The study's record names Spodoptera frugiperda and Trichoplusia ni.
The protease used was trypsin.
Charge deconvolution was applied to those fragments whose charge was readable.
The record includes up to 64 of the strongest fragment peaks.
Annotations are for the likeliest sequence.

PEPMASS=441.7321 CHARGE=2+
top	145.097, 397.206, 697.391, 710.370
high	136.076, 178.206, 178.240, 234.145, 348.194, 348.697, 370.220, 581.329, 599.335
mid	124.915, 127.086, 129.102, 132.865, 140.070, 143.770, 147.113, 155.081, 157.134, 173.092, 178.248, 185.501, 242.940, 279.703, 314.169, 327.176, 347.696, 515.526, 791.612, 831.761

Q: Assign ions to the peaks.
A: 147.113 is y1 +K | 234.145 is y2 +S | 397.206 is y3 +Y | 581.329 is y5 +AI | 710.370 is y6 +E | 173.092 is b2 +AT | 129.102 is y1-H2O | 155.081 is b2-H2O | 145.097 is a2 | 314.169 is int. EAI | 348.194 is int. AIY | 136.076 is Imm-Y

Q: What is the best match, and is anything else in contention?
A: ATEAIYSK
Match probability: 95%

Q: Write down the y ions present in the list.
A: y1, y2, y3, y5 and y6.

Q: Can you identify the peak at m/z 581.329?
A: The peak at m/z 581.329 comes from y5, that is, the last 5 residues (AIYSK), charge 1+.

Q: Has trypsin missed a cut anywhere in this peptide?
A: There are none.